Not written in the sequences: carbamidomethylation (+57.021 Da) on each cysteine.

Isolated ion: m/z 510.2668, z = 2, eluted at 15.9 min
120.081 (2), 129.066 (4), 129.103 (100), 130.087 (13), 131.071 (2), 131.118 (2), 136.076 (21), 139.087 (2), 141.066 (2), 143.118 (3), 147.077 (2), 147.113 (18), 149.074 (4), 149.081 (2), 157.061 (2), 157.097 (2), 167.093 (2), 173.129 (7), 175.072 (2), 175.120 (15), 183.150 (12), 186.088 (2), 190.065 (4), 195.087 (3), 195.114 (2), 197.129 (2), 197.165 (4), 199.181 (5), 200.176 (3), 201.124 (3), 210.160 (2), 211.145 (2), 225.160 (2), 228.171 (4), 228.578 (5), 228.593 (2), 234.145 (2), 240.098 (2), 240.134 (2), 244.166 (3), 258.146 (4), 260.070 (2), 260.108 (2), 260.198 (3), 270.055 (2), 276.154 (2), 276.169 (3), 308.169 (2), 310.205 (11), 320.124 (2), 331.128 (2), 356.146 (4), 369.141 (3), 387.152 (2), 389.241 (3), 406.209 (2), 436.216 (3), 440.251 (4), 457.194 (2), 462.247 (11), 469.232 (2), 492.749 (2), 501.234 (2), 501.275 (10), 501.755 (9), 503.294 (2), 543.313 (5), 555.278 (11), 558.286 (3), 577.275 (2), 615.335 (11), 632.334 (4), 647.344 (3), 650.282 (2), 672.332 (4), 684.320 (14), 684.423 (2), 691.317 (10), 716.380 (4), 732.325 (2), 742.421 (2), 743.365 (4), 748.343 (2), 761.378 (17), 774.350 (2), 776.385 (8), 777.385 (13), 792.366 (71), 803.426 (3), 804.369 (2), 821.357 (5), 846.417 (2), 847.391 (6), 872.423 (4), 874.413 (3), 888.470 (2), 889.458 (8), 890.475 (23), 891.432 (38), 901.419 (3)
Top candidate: KVTNDWTR (very strong)
Elemental formula: C44H70N14O14 | Monoisotopic mass: 1018.5196 Da | Mass error: -0.5 ppm | Intensity explained: 27% | Bonds covered: 7 of 7 | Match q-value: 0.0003 | Protein: Rootletin (CROCC, Q5TZA2) | Position in protein: 259-266 | Protein's organism: Homo sapiens | Observed mass: 1018.519 Da
Matched peaks: 175.120 is y1; 200.176 is a2; 210.160 is b2-H2O; 211.145 is b2-NH3; 228.171 is b2; 276.169 is y2; 331.128 is internal TND; 462.247 is y3; 501.755 is precursor-NH3²⁺; 558.286 is b5; 577.275 is y4; 691.317 is y5; 774.350 is y6-H2O; 792.366 is y6; 874.413 is y7-NH3; 891.432 is y7

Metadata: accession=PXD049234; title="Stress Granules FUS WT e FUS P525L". organism=Homo sapiens. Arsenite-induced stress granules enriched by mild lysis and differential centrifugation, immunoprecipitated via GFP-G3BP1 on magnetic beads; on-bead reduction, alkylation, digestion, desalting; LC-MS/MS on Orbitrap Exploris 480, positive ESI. Proteolytic enzyme: trypsin. Measured on Orbitrap Exploris 480 (HCD).